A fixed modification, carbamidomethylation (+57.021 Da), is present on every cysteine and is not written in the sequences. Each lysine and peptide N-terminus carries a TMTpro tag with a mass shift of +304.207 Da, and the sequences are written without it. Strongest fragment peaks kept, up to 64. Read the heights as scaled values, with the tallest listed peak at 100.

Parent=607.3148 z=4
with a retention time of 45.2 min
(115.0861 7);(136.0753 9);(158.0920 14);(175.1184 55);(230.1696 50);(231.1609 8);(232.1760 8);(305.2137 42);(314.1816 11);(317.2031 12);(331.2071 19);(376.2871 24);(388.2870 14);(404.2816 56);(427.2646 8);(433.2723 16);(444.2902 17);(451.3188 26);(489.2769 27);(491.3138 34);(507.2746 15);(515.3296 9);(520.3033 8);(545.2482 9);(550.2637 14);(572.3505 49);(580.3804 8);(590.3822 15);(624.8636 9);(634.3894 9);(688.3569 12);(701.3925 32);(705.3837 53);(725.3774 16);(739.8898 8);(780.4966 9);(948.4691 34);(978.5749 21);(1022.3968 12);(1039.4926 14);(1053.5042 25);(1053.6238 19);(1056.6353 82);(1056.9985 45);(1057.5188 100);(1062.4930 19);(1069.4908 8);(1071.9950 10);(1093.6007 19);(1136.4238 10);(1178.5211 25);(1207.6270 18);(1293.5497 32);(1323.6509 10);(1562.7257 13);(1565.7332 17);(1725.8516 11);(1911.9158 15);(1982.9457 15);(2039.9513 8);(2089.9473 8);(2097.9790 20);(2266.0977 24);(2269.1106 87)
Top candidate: REDAGDDDDKEGAIGVR (prob. 0.99)
Theoretical neutral mass: 2425.2330 Da
Error: -1.2 ppm
Backbone bonds with an ion: 11 of 16
Species: Mus musculus
Stretches of unproven order: E2-D3, A4-D6, G15-V16
Matched peaks: 175.1184: y1, 705.3837: b3, 572.3505: y6, 305.2137: intact tag, 948.4691: b6, 701.3925: y7, 1293.5497: b9, 1178.5211: b8, 331.2071: y3, 444.2902: y4, 1911.9158: b12, 1982.9457: b13, 158.0920: y1-NH3, 688.3569: b3-NH3, 1725.8516: b10, 314.1816: y3-NH3, 515.3296: y5, 624.8636: y9^2+, 739.8898: y11^2+, 427.2646: y4-NH3, 231.1609: b1^2+

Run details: In terms of species, the sample is from Mus musculus. Experimental condition: material: chondrocytes; extract: total protein (unenriched); fraction: 10. The digest was prepared with trypsin. MS instrument: Orbitrap Fusion Lumos.